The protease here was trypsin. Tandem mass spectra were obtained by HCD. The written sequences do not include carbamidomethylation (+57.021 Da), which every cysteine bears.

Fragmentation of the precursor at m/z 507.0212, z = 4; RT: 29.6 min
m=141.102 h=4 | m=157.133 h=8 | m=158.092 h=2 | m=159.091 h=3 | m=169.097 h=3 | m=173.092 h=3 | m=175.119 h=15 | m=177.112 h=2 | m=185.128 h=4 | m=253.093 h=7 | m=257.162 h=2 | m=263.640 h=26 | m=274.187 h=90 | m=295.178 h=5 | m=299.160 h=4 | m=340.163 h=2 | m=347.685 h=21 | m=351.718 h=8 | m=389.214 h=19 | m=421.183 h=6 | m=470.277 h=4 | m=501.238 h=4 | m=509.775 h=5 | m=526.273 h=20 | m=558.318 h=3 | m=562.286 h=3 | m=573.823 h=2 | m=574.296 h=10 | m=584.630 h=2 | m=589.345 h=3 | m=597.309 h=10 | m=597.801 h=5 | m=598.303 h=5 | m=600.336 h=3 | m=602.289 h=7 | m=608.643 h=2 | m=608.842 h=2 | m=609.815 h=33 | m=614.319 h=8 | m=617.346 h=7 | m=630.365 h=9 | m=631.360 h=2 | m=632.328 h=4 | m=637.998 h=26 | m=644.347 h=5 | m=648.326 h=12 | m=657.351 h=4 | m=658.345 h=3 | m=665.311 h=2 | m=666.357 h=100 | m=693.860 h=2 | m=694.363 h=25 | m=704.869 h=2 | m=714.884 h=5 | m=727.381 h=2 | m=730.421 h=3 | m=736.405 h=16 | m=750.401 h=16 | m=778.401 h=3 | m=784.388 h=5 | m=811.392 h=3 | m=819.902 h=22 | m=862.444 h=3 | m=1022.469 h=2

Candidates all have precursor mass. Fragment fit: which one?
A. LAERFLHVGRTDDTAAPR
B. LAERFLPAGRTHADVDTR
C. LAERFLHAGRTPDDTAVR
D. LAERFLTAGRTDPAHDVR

LAERFLTAGRTDPAHDVR, labeled D. Looking at matched b and y ions, we get 10 for A, 10 for B, 12 for C and 25 for D.

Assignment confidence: 99%
Fragment annotation:
* 666.357 = b12++
* 274.187 = y2
* 263.640 = y4++
* 637.998 = y17+++
* 694.363 = y6
* 347.685 = y6++
* 526.273 = y4
* 389.214 = y3
* 750.401 = b14++
* 175.119 = y1
* 648.326 = y12++
* 597.309 = y5
* 157.133 = a2
* 614.319 = y16+++
* 617.346 = b5
* 253.093 = int. HD
* 421.183 = int. DPAH
* 714.884 = b13++
* 598.303 = y11++ isotope
* 597.801 = y11++
* 141.102 = int. PA-CO
* 299.160 = y5++
* 657.351 = b12-H2O++
* 185.128 = b2
* 169.097 = int. PA
* 730.421 = b6
* 778.401 = y14++
* 173.092 = int. TA
* 562.286 = y10++
* 558.318 = b10++
* 589.345 = a5
* 600.336 = b11-NH3++
* 257.162 = y2-NH3
* 158.092 = y1-NH3
* 704.869 = y13++
* 608.842 = b11++
* 584.630 = b16+++